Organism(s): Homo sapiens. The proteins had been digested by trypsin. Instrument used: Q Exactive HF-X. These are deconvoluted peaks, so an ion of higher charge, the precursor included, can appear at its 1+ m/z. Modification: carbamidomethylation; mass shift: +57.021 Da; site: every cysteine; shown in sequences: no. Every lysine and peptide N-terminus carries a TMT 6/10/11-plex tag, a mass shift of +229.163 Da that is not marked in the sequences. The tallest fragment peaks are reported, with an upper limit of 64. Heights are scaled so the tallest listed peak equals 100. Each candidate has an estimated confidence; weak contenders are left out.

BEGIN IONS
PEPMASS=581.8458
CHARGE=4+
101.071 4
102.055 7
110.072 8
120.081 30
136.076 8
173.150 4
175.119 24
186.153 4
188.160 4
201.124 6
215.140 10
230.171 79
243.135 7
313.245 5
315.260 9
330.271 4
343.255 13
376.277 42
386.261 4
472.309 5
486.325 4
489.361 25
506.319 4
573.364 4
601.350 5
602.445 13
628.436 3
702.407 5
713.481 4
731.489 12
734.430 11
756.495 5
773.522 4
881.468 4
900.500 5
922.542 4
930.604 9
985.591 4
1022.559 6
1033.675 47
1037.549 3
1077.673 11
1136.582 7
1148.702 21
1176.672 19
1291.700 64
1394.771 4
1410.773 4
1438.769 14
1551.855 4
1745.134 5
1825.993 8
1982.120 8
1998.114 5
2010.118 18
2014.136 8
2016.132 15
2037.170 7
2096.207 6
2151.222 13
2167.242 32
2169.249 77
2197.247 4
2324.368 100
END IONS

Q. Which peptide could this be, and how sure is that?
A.
1. ITKEMDDFLQKLR - 99%

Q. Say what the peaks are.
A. 2324.368 -> prec; 230.171 -> tag ion; 1291.700 -> b7; 1033.675 -> y6; 120.081 -> Imm-F; 175.119 -> y1; 1148.702 -> y7; 1176.672 -> b6; 1438.769 -> b8; 343.255 -> b1; 315.260 -> a1; 930.604 -> b4; 1982.120 -> y12; 2037.170 -> b11; 102.055 -> Imm-E; 756.495 -> y4-NH3; 773.522 -> y4; 101.071 -> Imm-Q; 1410.773 -> a8; 1394.771 -> y9; 1551.855 -> b9; 628.436 -> y3-NH3

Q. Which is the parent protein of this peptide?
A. Phosphomannomutase 2 (PMM2, O15305), residues 24 to 36.

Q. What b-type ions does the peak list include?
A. b1, b4, b6, b7, b8, b9 and b11.

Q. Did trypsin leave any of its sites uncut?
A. The count is 2, after K3 and K11.

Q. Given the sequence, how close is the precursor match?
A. m/z calculated: 581.8458. Resulting error: -0.1 ppm.